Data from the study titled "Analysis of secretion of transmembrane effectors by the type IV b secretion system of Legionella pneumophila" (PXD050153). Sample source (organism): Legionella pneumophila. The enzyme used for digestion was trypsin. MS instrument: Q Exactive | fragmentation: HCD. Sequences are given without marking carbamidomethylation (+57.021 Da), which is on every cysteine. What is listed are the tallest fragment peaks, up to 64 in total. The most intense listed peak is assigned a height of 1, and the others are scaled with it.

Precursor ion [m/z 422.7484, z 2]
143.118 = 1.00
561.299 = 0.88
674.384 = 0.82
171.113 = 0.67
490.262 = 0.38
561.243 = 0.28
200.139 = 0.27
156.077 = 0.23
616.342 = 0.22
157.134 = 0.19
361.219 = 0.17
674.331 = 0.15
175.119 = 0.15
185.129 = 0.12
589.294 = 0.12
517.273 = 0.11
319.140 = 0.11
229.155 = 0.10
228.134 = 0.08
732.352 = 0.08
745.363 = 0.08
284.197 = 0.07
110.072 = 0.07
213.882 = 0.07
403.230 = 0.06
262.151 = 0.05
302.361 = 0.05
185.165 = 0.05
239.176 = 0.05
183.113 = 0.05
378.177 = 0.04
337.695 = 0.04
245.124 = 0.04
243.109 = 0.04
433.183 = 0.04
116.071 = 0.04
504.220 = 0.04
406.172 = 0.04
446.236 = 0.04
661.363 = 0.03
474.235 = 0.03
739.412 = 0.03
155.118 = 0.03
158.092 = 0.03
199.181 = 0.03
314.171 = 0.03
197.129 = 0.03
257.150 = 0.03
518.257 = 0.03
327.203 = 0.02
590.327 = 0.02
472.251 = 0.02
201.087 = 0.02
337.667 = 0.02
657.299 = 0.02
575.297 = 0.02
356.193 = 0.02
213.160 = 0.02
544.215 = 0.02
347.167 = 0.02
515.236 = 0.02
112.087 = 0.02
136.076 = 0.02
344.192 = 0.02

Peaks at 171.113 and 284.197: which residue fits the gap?
The residue matching the gap of 113.084 is leucine or isoleucine (L/I), residue mass 113.084.

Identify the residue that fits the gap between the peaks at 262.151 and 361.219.
Peak-to-peak difference 99.068; matches valine (V), residue mass 99.068.

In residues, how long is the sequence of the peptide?
A total of 8 residues.

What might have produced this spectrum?
AVIAEVSR [99%]

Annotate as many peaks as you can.
175.119	y1 +R
262.151	y2 +S
361.219	y3 +V
490.262	y4 +E
561.299	y5 +A
674.384	y6 +I
337.695	y6^2
171.113	b2 +AV
284.197	b3 +I
158.092	y1-17
245.124	y2-17
344.192	y3-17
472.251	y4-18
143.118	a2
157.134	int. IA-28
185.129	int. IA
185.165	int. VI-28
201.087	int. AE
213.160	int. VI
314.171	int. IAE
112.087	imm. R-17

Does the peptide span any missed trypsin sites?
No site was missed.

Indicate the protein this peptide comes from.
Type II protein secretion LspD (JBJ86_02065, A0AAN5SZM8), residues 144 to 151 (not unique: other genes encoding it, 4).